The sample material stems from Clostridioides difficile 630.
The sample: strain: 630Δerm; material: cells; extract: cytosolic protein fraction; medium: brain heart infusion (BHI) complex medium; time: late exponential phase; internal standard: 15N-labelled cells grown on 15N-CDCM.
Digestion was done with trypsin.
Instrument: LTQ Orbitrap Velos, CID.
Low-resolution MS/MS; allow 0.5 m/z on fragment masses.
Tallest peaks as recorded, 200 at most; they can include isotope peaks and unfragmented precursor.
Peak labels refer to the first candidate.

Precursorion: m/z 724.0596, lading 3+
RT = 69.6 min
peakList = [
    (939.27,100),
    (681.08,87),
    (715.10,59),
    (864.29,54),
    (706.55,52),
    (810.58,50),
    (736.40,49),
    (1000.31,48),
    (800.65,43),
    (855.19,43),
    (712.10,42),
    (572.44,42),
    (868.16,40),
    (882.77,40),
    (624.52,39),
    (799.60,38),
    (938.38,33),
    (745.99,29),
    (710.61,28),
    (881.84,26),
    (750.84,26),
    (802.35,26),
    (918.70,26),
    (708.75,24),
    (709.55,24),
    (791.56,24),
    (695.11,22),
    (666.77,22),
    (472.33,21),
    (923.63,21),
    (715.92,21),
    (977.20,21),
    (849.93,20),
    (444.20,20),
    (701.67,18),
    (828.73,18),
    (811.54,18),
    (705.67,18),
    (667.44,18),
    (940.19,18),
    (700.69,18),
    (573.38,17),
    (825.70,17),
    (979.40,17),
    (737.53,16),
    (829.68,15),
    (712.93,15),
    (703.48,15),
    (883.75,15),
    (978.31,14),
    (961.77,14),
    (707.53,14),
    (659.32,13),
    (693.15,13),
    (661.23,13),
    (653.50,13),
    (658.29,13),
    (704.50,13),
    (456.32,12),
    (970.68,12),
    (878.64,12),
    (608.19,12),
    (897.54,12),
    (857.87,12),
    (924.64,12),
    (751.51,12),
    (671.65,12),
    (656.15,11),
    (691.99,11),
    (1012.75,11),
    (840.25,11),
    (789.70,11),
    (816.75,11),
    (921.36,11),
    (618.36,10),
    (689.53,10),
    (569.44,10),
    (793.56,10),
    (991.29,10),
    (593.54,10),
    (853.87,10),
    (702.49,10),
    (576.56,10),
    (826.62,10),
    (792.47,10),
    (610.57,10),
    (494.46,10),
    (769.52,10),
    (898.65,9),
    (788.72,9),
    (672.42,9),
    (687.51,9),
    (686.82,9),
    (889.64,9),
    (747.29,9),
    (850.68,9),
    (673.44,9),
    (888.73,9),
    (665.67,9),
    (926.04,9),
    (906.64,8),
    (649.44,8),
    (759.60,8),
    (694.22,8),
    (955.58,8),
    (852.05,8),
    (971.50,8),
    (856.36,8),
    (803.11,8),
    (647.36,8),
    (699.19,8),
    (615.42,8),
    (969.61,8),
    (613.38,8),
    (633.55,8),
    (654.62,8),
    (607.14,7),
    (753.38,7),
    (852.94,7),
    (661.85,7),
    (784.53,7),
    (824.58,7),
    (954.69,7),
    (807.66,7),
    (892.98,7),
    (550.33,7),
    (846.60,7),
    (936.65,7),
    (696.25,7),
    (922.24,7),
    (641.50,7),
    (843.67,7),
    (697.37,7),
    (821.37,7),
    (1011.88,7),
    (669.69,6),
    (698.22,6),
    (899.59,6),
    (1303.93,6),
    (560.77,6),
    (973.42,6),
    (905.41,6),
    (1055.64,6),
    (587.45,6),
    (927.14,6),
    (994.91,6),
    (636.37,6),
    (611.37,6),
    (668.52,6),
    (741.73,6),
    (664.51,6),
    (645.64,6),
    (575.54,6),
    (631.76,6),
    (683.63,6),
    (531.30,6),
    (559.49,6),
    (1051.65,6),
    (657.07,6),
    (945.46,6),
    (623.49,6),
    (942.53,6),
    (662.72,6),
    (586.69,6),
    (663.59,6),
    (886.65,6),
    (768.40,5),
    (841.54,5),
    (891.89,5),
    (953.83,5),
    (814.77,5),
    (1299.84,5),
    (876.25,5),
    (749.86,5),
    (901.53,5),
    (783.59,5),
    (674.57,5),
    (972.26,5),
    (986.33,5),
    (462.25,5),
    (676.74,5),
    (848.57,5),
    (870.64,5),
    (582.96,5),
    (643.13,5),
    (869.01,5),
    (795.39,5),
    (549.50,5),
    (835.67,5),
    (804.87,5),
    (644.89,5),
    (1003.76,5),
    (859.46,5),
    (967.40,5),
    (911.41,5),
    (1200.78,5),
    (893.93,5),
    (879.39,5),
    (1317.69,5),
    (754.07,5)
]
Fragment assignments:
- 472.33: y4
- 736.40: y6
- 624.52: y11^2+
- 681.08: y12^2+
- 864.29: y16^2+
- 970.68: y18^2+
- 444.20: b4
- 810.58: b8
- 923.63: b9
- 799.60: b15^2+
- 849.93: b16^2+
- 1012.75: b19^2+
- 939.27: b18-18^2+
- 737.53: y6 13C
- 811.54: b8 13C
- 924.64: b9 13C
Best candidate: TENVPIGVLPVDSIYTPVEK
Certainty: high
Formula: C99H160N22O32 | Precursor mass error: +0.0 ppm | Matched intensity: 21% | Backbone bonds with an ion: 8 of 19 | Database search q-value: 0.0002 | Source protein: DNA-directed RNA polymerase subunit alpha (rpoA, Q18CI5) | Location: 156-175 | Taxon: Clostridioides difficile | Stretches of unproven order: T1-E2, N3-V4, P5-V8, P10-I14, P17-E19